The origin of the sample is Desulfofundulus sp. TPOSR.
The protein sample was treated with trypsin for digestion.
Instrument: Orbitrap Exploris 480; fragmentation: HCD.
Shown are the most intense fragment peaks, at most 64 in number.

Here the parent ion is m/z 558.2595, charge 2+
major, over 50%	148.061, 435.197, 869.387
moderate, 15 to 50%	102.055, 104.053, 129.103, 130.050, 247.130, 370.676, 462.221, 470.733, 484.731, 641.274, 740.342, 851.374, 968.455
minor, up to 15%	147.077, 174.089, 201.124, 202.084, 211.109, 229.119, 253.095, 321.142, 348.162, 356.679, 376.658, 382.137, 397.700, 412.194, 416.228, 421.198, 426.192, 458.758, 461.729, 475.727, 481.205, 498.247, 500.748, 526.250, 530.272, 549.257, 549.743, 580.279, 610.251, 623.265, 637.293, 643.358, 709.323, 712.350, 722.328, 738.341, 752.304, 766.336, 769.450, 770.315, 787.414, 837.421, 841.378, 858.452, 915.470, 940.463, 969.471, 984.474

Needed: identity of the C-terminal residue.
It is glutamate (E).

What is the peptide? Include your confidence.
#1 MKEHDVEVE (0.99)

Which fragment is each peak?
ion	m/z
y1+ +E	148.061
y2+ +V	247.130
y8+	984.474
b4+	526.250
b5+ +D	641.274
b5++	321.142
b6+ +V	740.342
b6++	370.676
b7+ +E	869.387
b7++	435.197
b8+ +V	968.455
b8++	484.731
y1-H2O+	130.050
y2-H2O+	229.119
y6-H2O+	709.323
b5-H2O+	623.265
b6-H2O+	722.328
b7-H2O+	851.374
b7-H2O++	426.192
b8-H2O++	475.727
a6+	712.350
a8+	940.463
precursor-H2O++	549.257
precursor-NH3++	549.743
internal HD	253.095
internal EHD	382.137
internal EHDV	481.205
immonium E	102.055
immonium M	104.053